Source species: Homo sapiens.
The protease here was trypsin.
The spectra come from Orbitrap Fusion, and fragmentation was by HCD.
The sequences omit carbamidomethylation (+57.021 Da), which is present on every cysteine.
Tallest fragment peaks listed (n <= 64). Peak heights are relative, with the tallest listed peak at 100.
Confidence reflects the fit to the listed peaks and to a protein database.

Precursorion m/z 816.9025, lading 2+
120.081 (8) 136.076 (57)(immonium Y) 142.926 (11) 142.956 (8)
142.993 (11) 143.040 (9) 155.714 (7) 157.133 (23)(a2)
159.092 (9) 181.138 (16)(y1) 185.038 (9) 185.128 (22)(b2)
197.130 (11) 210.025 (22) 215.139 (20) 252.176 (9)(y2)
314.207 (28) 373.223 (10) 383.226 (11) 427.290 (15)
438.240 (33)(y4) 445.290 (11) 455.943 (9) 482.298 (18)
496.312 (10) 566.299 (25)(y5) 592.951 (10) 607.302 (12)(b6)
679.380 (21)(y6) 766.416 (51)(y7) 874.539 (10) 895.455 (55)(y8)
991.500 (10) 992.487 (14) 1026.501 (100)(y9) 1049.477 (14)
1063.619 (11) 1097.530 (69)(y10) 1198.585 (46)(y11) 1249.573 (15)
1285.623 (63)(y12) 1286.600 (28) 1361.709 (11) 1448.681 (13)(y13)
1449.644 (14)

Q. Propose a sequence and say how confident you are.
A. ALYSTAMESIQGEAR[Label:13C(6)]
How sure: firm, 99%